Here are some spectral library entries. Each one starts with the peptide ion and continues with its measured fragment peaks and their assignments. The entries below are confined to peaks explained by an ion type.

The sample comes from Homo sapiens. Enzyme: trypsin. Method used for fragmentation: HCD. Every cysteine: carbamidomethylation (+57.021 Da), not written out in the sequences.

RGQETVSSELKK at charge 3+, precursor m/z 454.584
129.10 57 y1-H2O
130.09 10 y1-NH3
147.11 10 y1
175.07 8 int SS
214.13 18 b2
217.08 8 int SE
242.19 21 int LK
257.20 8 y2-H2O
275.21 19 y2
277.64 28 b5-H2O++
286.10 19 int SSE-H2O
286.64 14 b5++
304.11 25 int SSE
314.19 10 a3
342.19 43 b3
346.21 11 y6++
388.29 19 y3
417.20 19 int ETVS
443.24 20 a4
471.23 76 b4
499.33 6 y4-H2O
517.34 11 y4
544.28 18 a5
554.27 79 b5-H2O
572.28 100 b5
604.37 29 y5
643.35 17 a6
671.35 22 b6
673.39 7 y6-H2O
691.40 99 y6
790.47 23 y7
Estimated probability: 99%

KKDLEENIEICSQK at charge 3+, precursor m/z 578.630
102.06 44 imm E
129.10 100 b2++
130.09 23 y1-NH3
133.04 25 imm C(cam)
147.11 32 y1
258.14 22 y2-NH3
362.20 51 y3
522.23 83 y4
614.35 16 b5
635.32 86 y5
743.40 28 b6
746.35 41 y6-H2O
764.36 90 y6
840.41 17 b7-NH3
857.44 53 b7
Estimated probability: 99%

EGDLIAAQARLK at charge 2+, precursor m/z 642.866
102.05 3 a1
147.11 4 y1
169.06 4 b2-H2O
185.13 2 int IA
284.09 12 b3-H2O
286.14 5 int GDL
302.10 42 b3
387.19 17 a4
397.17 7 b4-H2O
415.18 21 b4
487.34 6 y4
500.27 5 a5
510.26 4 b5-H2O
528.27 4 b5
581.30 2 b6-H2O
615.39 15 y5
686.43 32 y6
757.46 100 y7
870.55 38 y8
983.65 4 y9
Estimated probability: 99%